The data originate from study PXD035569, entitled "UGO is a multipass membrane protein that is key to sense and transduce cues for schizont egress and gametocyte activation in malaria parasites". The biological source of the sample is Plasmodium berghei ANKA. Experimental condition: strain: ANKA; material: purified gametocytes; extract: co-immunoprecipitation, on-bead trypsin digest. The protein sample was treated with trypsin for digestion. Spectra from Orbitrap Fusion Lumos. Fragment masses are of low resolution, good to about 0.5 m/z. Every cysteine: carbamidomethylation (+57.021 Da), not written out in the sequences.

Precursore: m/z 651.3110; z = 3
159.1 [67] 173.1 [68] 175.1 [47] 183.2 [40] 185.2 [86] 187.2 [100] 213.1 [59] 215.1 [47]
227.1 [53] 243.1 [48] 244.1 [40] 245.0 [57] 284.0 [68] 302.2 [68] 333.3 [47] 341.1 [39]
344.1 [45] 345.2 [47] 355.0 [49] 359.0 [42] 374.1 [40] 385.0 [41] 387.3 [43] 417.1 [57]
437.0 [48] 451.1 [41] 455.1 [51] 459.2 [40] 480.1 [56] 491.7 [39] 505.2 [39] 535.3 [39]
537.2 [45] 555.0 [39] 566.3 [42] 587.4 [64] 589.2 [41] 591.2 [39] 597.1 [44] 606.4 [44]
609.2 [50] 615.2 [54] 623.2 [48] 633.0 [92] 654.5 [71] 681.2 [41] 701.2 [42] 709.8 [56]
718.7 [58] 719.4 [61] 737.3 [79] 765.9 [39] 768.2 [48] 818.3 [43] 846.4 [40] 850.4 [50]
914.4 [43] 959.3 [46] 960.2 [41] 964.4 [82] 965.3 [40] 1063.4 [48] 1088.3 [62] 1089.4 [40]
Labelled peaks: y3 (333.3); y4 (480.1); y5 (609.2); y6 (737.3); y7 (850.4); y8 (964.4); y9 (1063.4); y10++ (597.1); y11++ (654.5); y12++ (718.7); y13++ (768.2); b2 (173.1); b3 (302.2); b4 (417.1); y8 13C (965.3)
Leading candidate: DGEDVEDEVNIKEFSVK
Est. probability: 99%
Mods: none; Elemental formula: C83H130N20O34; Mass error: +2.7 ppm; Backbone bonds with an ion: 13 of 16; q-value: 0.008; Protein: Translocon component PTEX150 (PBANKA_1008500, A0A509AMM9); Protein positions: 591-607; Species: Plasmodium berghei; Precursor neutral mass: 1950.911 Da